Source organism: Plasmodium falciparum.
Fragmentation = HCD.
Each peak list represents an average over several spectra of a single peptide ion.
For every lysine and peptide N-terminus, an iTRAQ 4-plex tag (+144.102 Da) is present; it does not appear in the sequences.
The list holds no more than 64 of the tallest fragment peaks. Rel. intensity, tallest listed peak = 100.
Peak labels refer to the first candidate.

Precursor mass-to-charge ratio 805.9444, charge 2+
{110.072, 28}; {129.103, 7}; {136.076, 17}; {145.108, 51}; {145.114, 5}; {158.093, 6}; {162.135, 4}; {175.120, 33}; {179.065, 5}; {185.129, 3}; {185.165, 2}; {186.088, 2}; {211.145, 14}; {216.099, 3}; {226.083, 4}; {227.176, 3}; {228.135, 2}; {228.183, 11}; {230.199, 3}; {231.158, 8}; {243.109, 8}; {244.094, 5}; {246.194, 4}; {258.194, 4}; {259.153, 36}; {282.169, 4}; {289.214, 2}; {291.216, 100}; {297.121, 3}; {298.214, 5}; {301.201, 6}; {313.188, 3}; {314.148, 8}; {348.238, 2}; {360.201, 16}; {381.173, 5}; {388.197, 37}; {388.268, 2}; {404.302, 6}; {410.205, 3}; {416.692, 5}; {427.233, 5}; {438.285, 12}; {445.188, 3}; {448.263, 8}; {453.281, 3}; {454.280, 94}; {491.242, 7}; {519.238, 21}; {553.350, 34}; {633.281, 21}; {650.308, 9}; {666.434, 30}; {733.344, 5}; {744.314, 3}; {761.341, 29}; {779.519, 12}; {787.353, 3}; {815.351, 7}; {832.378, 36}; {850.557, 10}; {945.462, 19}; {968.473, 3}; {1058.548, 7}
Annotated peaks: 291.216 = y1 +K, 454.280 = y2 +Y, 553.350 = y3 +V, 666.434 = y4 +L, 779.519 = y5 +I, 850.557 = y6 +A, 259.153 = b1 +N, 388.197 = b2 +E, 519.238 = b3 +M, 633.281 = b4 +N, 761.341 = b5 +Q, 832.378 = b6 +A, 945.462 = b7 +I, 1058.548 = b8 +L, 744.314 = b5-17, 815.351 = b6-17, 231.158 = a1, 360.201 = a2, 491.242 = a3, 733.344 = a5, 185.129 = internal AI, 227.176 = internal IL, 243.109 = internal NQ, 298.214 = internal AIL, 313.188 = internal QAI, 314.148 = internal NQA, 427.233 = internal NQAI, 445.188 = internal MNQA, 136.076 = immonium Y, 145.108 = cleaved tag
Interpretation: NEMNQAILVYK
Reliability: firm, 99%
Mods: only the fixed ones
Intensity explained: 75%
Residues the ladder does not order: none